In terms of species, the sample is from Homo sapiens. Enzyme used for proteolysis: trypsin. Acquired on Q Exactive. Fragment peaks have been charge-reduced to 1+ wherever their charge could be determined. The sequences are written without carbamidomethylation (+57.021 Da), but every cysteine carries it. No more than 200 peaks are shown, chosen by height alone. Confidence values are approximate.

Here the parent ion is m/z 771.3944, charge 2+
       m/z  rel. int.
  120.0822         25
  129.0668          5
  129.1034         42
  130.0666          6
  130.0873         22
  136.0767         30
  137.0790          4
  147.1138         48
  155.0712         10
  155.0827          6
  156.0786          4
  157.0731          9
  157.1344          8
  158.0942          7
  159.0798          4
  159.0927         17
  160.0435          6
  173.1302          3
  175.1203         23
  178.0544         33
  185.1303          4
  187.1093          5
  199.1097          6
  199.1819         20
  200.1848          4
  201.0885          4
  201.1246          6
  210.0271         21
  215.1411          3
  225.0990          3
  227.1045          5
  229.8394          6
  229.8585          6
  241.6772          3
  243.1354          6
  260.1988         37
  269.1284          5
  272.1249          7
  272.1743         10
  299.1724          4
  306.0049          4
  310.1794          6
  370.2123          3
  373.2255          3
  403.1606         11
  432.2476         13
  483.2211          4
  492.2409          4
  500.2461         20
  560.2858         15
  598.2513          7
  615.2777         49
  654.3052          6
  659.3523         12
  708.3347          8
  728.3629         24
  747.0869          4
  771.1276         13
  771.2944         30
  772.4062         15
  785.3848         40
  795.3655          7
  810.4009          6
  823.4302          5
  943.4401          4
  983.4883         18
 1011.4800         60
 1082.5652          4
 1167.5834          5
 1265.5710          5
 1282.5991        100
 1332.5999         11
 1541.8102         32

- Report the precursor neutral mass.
  The expression (m/z − 1.00728) × 2 evaluates to 1540.774 Da.

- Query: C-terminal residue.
  Lysine [K].

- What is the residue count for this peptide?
  The peptide has 14 residues.

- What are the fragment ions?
  147.11 is y1 +K; 260.20 is y2 +I; 432.25 is y4 +GD; 500.25 is b4; 615.28 is b5 +D; 728.36 is b6 +L; 785.38 is b7 +G; 1011.48 is b9 +PE; 1282.60 is b12 +VGD; 129.10 is y1-H2O; 130.09 is y1-NH3; 269.13 is b2-NH3; 483.22 is b4-NH3; 598.25 is b5-NH3; 1265.57 is b12-NH3; 983.49 is a9; 155.08 is internal GP; 199.11 is internal PE-CO; 227.10 is internal PE; 272.12 is internal VGD

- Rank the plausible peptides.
  REVDDLGPEVGDIK
Conf.: confident

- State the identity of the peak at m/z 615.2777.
  The peak at m/z 615.2777 belongs to b5, i.e. the first 5 residues (REVDD), charge 1+.